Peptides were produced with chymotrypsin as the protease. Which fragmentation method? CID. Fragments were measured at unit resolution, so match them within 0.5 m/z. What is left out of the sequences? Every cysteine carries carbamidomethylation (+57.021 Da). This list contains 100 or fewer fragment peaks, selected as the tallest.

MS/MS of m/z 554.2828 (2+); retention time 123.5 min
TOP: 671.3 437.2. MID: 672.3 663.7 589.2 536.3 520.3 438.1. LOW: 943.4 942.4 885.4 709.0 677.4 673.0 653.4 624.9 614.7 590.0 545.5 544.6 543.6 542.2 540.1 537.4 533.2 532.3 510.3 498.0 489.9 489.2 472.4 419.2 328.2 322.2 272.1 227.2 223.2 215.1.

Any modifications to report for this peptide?
Nope.

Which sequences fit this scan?
VETDLIDVGF (confident, 99%)

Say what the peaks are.
223.2 -> y2; 322.2 -> y3; 437.2 -> y4; 438.1 -> y4 13C; 532.3 -> y5-H2O; 533.2 -> y5-H2O 13C; 545.5 -> parent-H2O(2+); 653.4 -> b6-H2O; 671.3 -> b6; 672.3 -> b6 13C; 885.4 -> b8

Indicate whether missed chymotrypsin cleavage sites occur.
1, namely after L5.

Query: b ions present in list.
b6 and b8.